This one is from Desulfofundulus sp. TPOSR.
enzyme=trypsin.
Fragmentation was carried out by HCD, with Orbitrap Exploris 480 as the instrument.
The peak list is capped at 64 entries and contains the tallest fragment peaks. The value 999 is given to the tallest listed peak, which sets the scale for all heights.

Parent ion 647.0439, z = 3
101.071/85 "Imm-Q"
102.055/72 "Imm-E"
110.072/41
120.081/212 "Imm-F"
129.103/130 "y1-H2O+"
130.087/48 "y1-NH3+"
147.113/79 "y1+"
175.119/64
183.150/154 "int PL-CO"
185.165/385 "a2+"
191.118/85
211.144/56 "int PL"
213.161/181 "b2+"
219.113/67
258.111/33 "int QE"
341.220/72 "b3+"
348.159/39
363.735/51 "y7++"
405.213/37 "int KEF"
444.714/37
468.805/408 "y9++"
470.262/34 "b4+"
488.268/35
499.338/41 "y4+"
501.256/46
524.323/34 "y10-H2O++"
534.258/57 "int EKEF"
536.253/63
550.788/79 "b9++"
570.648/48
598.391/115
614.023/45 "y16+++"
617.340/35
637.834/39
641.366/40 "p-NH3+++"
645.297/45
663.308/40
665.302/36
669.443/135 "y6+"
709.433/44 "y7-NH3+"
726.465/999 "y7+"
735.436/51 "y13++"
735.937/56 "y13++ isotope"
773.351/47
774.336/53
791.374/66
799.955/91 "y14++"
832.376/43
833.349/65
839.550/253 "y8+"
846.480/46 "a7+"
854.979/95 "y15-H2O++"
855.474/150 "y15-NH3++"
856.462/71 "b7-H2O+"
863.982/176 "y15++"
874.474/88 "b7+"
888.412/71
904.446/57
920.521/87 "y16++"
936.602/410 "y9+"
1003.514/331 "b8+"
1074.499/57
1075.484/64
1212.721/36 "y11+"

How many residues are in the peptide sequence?
17 amino acid residues.

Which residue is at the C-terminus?
Lysine, symbol K.

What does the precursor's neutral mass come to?
The expression (m/z − 1.00728) × 3 evaluates to 1938.110 Da.

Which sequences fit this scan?
VLQEKEFEPLGAVRPVK
Match confidence: 0.99